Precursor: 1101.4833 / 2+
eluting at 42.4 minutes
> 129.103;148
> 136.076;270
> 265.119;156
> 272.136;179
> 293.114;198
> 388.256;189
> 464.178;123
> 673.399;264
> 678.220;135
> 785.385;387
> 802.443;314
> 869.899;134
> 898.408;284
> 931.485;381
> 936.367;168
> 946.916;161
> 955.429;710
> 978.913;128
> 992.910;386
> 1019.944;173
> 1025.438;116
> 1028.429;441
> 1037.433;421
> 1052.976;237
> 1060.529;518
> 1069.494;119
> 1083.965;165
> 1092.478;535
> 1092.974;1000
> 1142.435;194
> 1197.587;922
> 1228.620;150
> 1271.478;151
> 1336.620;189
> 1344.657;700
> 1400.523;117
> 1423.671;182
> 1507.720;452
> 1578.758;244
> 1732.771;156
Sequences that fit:
  YENGC[+57.0215]AYFHEEEREGLAK, probability 0.99
Formula: C95H136N26O33S | Calculated mass: 2200.9484 Da | Error: +1.7 ppm | Cleavages seen: 16 of 17 | Observed mass: 2200.952 Da | Residues the ladder does not order: R13-E14
Ions assigned: {"388.256": "y4", "673.399": "y6", "802.443": "y7", "931.485": "y8", "1060.529": "y9", "1197.587": "y10", "1344.657": "y11", "1507.720": "y12", "1578.758": "y13", "869.899": "y14++", "898.408": "y15++", "955.429": "y16++", "1019.944": "y17++", "293.114": "b2", "464.178": "b4", "1142.435": "b9", "1271.478": "b10", "1400.523": "b11", "936.367": "b15++", "992.910": "b16++", "1028.429": "b17++", "129.103": "y1-H2O", "946.916": "y16-NH3++", "678.220": "b6-NH3", "265.119": "a2", "1092.478": "prec-H2O++", "1092.974": "prec-NH3++", "136.076": "immonium Y"}

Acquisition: The sample analysed here came from Homo sapiens. The sample: material: bladder tissue; method: LC-MS/MS, Q Exactive HF. Proteins were proteolysed with trypsin. The experiment used HCD for fragmentation.